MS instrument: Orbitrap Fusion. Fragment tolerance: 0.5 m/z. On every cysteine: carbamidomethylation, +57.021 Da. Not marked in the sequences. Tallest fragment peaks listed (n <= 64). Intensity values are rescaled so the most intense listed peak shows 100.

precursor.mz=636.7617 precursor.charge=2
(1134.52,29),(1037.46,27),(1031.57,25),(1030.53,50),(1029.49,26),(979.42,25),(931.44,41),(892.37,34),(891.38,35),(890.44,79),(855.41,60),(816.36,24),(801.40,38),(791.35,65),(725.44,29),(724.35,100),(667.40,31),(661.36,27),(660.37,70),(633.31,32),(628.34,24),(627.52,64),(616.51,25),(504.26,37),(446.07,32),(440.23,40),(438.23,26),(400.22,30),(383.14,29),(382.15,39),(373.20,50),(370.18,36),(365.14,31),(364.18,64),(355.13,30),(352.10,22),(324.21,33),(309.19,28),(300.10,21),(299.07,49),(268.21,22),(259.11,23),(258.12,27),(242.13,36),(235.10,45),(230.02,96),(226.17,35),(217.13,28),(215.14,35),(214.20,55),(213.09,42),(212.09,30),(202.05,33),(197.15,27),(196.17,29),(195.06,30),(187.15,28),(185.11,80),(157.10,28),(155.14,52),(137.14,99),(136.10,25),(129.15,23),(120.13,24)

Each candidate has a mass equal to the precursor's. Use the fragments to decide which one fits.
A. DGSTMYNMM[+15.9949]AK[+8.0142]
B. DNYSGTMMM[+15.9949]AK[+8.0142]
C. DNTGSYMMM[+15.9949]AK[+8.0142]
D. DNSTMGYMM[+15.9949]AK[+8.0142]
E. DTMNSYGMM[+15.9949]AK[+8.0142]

Candidate D.

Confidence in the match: 95%
Peaks accounted for:
| m/z | ion |
|---|---|
| 724.35 | y6 |
| 137.14 | y1-H2O |
| 230.02 | b2 |
| 627.52 | parent-H2O(2+) |
| 855.41 | y7 |
| 155.14 | y1 |
| 373.20 | y3 |
| 299.07 | b3-H2O |
| 213.09 | b2-NH3 |
| 504.26 | y4 |
| 226.17 | y2 |
| 202.05 | a2 |
| 667.40 | y5 |
| 212.09 | b2-H2O |
| 400.22 | b4-H2O |
| 725.44 | y6 M+1 |
| 136.10 | immonium Y |